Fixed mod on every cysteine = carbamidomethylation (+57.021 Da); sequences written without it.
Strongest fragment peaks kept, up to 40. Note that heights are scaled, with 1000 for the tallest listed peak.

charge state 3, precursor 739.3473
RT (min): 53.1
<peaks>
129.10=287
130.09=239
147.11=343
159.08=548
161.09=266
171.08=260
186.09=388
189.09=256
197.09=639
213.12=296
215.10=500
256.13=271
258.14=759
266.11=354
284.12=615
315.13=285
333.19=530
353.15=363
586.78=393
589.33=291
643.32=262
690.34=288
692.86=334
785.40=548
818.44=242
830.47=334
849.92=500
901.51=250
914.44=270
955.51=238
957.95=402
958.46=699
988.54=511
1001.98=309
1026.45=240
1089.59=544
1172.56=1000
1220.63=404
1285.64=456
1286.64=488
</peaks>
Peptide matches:
1) (+42.01)-ATSSEEGQVIGCHKVEEWK (very high)
Precursor mass error: -0.7 ppm
Matched intensity: 63%
Bond coverage: 11 of 18
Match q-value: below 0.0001
Order not fixed by the main ion series: A1-T2, G7-Q8, G11-H13, K14-E17
Annotated peaks: y9 (1172.56), y16 2+ 13C (958.46), b2-H2O (197.09), b3-H2O (284.12), y13 2+ (785.40), y2 (333.19), b2 (215.10), y14 2+ (849.92), y10 13C (1286.64), y10 (1285.64), y16 2+ (957.95), y9 2+ (586.78), int. GQ (186.09), y1 (147.11), y11 2+ (692.86), y1-H2O (129.10), int. EGQ (315.13), y15 2+ (914.44), int. TS-CO (161.09), y10 2+ (643.32), int. TS-H2O (171.08), int. TS (189.09), y6 (818.44), y1-NH3 (130.09)

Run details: The sample comes from Solanum lycopersicum. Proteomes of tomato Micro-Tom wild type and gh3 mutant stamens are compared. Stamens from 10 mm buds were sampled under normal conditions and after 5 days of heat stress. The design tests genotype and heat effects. Experimental condition: strain: Micro-Tom; material: stamens from 10 mm floral buds. Enzymatic digestion was performed using trypsin. Acquisition instrument: Q Exactive.